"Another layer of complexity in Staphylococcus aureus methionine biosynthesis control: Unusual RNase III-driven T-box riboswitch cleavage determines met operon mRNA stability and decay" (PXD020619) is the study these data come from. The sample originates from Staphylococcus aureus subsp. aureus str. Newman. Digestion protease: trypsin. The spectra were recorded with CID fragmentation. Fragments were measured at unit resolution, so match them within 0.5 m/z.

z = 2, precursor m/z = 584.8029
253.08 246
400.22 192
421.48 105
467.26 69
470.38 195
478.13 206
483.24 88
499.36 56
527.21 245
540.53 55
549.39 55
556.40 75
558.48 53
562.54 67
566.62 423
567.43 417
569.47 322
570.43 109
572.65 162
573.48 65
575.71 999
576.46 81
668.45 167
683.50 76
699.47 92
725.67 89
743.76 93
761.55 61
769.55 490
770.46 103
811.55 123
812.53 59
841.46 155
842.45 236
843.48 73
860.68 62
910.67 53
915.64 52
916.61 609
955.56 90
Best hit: DHFTVVAVDR[+10.0083]
Match confidence: 0.99
Molecular formula: C45[13C]6H79N11[15N]4O16
Theoretical neutral mass: 1167.5912 Da
Mass error: +0.0 ppm
Intensity explained: 50%
Backbone bonds with an ion: 5 of 9
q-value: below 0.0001
Protein's organism: Staphylococcus aureus
Measured neutral mass: 1167.591 Da
Order not shown by the fragments: D1-H2, A7-R10
Assignments: y4 (470.38); y5 (569.47); y6 (668.45); y7 (769.55); y8 (916.61); b2 (253.08); b3 (400.22); b6 (699.47); b4-H2O (483.24); precursor-H2O^2 (575.71); y5 isotope (570.43)